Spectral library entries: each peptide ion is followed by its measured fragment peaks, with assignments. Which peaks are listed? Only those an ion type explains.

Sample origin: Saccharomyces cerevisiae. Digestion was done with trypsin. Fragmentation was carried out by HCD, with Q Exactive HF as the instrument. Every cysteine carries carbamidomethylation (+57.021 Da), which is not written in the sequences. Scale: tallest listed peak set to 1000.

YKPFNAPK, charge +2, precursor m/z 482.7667
[70.066,168] [Imm-P]
[84.081,231] [Imm-K-NH3]
[87.056,18] [Imm-N]
[101.108,18] [Imm-K]
[120.081,43] [Imm-F]
[129.102,1000] [y1-H2O+]
[130.086,34] [y1-NH3+]
[136.076,189] [Imm-Y]
[147.113,47] [y1+]
[244.166,93] [y2+]
[275.139,20] [b2-NH3+]
[292.167,26] [b2+]
[315.203,45] [y3+]
[359.172,143] [internal-PFN]
[429.246,35] [y4+]
[430.207,100] [internal-PFNA]
[576.309,33] [y5+]
[673.367,242] [y6+]
Confidence in the match: near certain

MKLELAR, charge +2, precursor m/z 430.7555
[84.045,66] [Imm-E-H2O]
[84.081,409] [Imm-K-NH3]
[86.097,1000] [Imm-L/I]
[102.056,67] [Imm-E]
[104.053,376] [Imm-M]
[112.088,67] [Imm-R-NH3]
[158.093,72] [y1-NH3+]
[175.119,371] [y1+]
[229.131,70] [y2-NH3+]
[246.157,52] [y2+]
[260.144,61] [b2+]
[342.218,41] [y3-NH3+]
[355.216,34] [b3-H2O+]
[356.723,42] [y6-NH3++]
[359.240,144] [y3+]
[365.236,53] [y6++]
[488.282,245] [y4+]
[601.367,743] [y5+]
[729.463,106] [y6+]
Confidence in the match: near certain

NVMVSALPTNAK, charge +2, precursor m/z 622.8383
[86.097,591] [Imm-L/I]
[87.056,146] [a1+]
[104.053,173] [Imm-M]
[129.102,339] [y1-H2O+]
[130.086,106] [y1-NH3+]
[147.113,218] [y1+]
[186.124,949] [a2+]
[197.092,234] [b2-NH3+]
[200.139,65] [y2-H2O+]
[214.119,1000] [b2+]
[215.120,69] [b2+ isotope]
[240.134,144] [internal-VSA-H2O]
[258.144,275] [internal-VSA]
[313.151,130] [internal-PTN]
[332.192,72] [y3+]
[345.159,214] [b3+]
[384.187,88] [internal-PTNA]
[530.293,632] [y5+]
[643.378,73] [y6+]
[714.417,67] [y7+]
[801.448,459] [y8+]
[900.510,114] [y9+]
[1031.557,150] [y10+]
Confidence in the match: near certain

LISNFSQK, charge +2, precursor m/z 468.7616
[84.045,23] [Imm-Q-NH3]
[84.081,77] [Imm-K-NH3]
[86.097,1000] [Imm-L/I]
[87.056,34] [Imm-N]
[101.071,35] [Imm-Q]
[120.081,44] [Imm-F]
[129.102,99] [y1-H2O+]
[130.086,42] [y1-NH3+]
[147.113,59] [y1+]
[199.181,374] [a2+]
[201.124,14] [internal-IS]
[202.082,103] [internal-SN]
[216.097,31] [internal-SQ]
[227.175,42] [b2+]
[235.107,17] [internal-FS]
[257.162,34] [y2-H2O+]
[258.145,50] [y2-NH3+]
[275.171,38] [y2+]
[349.152,46] [internal-SNF]
[362.202,83] [y3+]
[509.272,31] [y4+]
[692.338,18] [y6-H2O+]
[710.346,161] [y6+]
[823.426,22] [y7+]
Confidence in the match: near certain